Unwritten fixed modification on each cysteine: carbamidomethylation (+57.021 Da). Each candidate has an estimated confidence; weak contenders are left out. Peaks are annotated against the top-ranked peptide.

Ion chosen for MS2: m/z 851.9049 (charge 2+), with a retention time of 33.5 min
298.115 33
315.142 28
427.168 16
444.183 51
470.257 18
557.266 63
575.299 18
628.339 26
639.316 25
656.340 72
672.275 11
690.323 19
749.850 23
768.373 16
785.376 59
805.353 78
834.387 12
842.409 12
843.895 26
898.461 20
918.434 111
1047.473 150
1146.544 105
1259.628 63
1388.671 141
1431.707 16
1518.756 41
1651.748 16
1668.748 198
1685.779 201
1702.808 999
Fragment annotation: 575.30 y5 | 690.32 y6 | 805.35 y7 | 918.43 y8 | 1047.47 y9 | 1146.54 y10 | 1259.63 y11 | 1388.67 y12 | 315.14 b2 | 444.18 b3 | 557.27 b4 | 656.34 b5 | 785.38 b6 | 898.46 b7 | 298.12 b2-NH3 | 639.32 b5-NH3 | 628.34 a5 | 1702.81 precursor | 470.26 int(QELV)
Suggested sequence: WQELVELDDEGLEK
Est. probability: 0.99
Mods: none | Calculated monoisotopic mass: 1701.8097 Da | Error: -8.5 ppm | Matched intensity: 78% | From protein: RNA-binding protein VTS1 (PDIGIT_LOCUS12148, A0A9W4UN38) | Organism: Periconia digitata | Measured neutral mass: 1701.795 Da

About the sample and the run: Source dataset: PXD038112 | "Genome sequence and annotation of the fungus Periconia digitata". Taxon: Periconia digitata. Conditions of this sample: strain: Y3 (CNCM I-4278); material: mycelium. Proteins were subjected to digestion with trypsin. The instrument used was timsTOF Pro.